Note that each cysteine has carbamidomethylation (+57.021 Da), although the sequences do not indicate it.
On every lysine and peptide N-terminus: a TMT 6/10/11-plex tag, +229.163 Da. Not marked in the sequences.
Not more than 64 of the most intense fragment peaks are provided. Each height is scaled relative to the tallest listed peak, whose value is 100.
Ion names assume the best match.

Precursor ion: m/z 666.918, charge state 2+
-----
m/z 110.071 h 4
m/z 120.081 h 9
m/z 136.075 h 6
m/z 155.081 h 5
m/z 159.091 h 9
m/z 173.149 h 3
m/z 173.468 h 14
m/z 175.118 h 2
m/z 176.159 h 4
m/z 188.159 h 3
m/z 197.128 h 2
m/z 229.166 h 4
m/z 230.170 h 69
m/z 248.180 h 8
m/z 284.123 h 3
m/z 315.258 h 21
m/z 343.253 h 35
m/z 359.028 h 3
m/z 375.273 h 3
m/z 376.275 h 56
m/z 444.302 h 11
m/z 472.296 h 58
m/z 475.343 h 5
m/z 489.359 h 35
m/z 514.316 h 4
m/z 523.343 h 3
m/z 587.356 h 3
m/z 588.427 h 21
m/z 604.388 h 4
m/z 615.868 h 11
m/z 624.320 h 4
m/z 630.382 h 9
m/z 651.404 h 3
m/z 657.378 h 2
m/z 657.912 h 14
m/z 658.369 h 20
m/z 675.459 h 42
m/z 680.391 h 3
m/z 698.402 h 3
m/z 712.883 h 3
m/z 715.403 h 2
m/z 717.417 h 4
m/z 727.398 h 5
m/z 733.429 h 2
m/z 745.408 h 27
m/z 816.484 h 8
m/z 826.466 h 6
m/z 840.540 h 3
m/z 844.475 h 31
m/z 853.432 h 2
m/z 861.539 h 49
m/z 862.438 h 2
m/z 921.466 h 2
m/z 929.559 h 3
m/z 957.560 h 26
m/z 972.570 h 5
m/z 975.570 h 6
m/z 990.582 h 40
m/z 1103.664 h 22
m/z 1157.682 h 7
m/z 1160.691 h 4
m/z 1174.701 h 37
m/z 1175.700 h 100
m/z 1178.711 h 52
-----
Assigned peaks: imm W = 159.09; whole tag = 230.17; a1 = 315.26; b1 = 343.25; y1 = 376.28; a2 = 444.30; b2 = 472.30; y2 = 489.36; y3 = 588.43; a3 = 630.38; precursor-H2O²⁺ = 657.91; b3 = 658.37; y4 = 675.46; a4 = 717.42; b4-H2O = 727.40; b4 = 745.41; a5 = 816.48; b5-H2O = 826.47; b5 = 844.48; y5 = 861.54; a6 = 929.56; b6 = 957.56; y6-H2O = 972.57; y6 = 990.58
Top candidate: LEWSVLK [firm, 99%]
Modifications: only the fixed ones
Molecular formula: C58[13C]8H107N11[15N]2O15
Monoisotopic mass: 1331.8219 Da
Explained intensity: 62%
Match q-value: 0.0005
Organism: Chaetomium thermophilum
Neutral mass: 1331.821 Da
Order not fixed by the main ion series: none

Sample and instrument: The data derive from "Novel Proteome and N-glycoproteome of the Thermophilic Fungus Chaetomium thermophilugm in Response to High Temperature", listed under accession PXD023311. Sample organism: Thermochaetoides thermophila. The study asks how the thermophilic fungus Chaetomium thermophilum adapts to high temperature. Mycelia grown for 3 days at the minimum, optimum and maximum growth temperatures (30, 50 and 55 °C) were compared by TMT-labelled quantitative proteomics and HILIC-enriched N-glycoproteomics. Conditions of this sample: strain: CGMCC 3.17990; material: mycelium; medium: CCM medium; time: 3 days growth; temperature: 30, 50 and 55 °C mixed in one TMT set; fraction: 17. The sample was digested using trypsin. Instrument and fragmentation method: Q Exactive Plus, HCD.